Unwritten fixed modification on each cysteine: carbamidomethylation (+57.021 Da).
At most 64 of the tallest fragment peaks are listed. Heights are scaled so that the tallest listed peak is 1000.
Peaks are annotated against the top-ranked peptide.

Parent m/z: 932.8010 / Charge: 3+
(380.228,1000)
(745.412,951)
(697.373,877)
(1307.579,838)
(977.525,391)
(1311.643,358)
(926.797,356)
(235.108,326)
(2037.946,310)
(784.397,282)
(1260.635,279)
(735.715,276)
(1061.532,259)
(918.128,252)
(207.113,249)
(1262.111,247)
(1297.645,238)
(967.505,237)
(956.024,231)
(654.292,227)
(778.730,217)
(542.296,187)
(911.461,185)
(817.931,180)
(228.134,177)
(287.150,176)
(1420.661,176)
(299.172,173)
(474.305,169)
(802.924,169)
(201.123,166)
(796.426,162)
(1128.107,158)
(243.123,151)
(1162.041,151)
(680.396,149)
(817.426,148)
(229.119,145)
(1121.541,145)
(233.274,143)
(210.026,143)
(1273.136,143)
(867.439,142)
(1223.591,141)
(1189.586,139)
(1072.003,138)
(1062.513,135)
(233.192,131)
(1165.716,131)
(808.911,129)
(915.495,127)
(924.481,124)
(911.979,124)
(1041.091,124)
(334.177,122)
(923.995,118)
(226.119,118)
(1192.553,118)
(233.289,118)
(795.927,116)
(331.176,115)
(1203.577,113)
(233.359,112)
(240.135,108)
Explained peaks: y4 (474.305), y6++ (380.228), y13++ (745.412), y14++ (802.924), y15++ (867.439), y16++ (923.995), y17++ (967.505), b2 (235.108), b3 (334.177), b10 (1192.553), b11 (1307.579), b11++ (654.292), b12 (1420.661), b18 (2037.946), b20++ (1162.041), b22++ (1262.111), b23++ (1311.643), y9-NH3 (1061.532), y11-NH3 (1260.635), y21-NH3++ (1223.591), y22-NH3++ (1273.136), b21-H2O++ (1203.577), a2 (207.113), prec-H2O+++ (926.797), int(SI) (201.123), int(VE) (229.119), int(VAQ) (299.172)
Suggested sequence: AYVEEDRSIEDIVAQGFDRETVVR
Estimated confidence: 99%
PTMs: none
Calculated mass: 2795.3726 Da
Explained intensity: 53%
Cleavages seen: 12 of 23
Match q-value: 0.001
From protein: Glutamine-dependent NAD(+) synthetase (nadE, A0A0S4KTW6)
Residues the ladder does not order: A1-Y2, E4-R7, V13-D18, R19-E20, T21-V22

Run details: Species of origin: Candidatus Nitrospira inopinata. Enzyme used for proteolysis: trypsin. For these measurements the instrument was Q Exactive HF and fragmentation was done by HCD.